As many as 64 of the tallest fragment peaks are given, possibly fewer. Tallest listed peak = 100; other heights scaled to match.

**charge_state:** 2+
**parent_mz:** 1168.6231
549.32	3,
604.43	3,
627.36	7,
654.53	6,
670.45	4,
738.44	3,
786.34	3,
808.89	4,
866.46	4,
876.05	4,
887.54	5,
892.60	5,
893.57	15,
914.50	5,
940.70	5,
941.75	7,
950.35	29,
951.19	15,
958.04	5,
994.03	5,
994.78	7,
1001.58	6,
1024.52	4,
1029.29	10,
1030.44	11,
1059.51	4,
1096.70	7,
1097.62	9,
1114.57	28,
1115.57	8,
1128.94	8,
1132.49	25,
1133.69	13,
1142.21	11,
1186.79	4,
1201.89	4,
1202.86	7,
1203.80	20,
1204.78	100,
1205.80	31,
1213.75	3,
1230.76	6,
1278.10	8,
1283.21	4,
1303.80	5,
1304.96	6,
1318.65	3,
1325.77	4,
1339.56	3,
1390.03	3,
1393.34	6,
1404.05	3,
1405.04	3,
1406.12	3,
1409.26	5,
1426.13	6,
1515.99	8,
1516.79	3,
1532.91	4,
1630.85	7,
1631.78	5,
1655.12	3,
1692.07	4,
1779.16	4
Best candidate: MAEILSGTETVPLTPVAQEALR[Label:13C(6)15N(4)]
Estimated probability: 90%
PTMs: a heavy SILAC label on R22; Theoretical neutral mass: 2335.2333 Da; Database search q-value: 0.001; Protein: Titin (Ttn, A2ASS6); Location: 33703-33724; Species: Mus musculus; Order not fixed by the main ion series: M1-L5, G7-T10, P12-T14, P15-R22
Annotated peaks:
1204.78	y11
1205.80	y11 iso1
1114.57	b11-H2O
1132.49	b11
893.57	y8
1115.57	b11-H2O iso1
1515.99	y14-H2O
627.36	b6-H2O
914.50	b9-H2O
1303.80	y12
1186.79	y11-H2O
1692.07	y16
1779.16	y17

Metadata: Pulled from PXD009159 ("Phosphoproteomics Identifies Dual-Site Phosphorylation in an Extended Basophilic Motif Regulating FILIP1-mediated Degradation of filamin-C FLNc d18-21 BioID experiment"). Species of origin: Mus musculus. Digestion protease: trypsin. Acquisition instrument: LTQ Orbitrap Elite. Fragment m/z values are accurate only to about 0.5.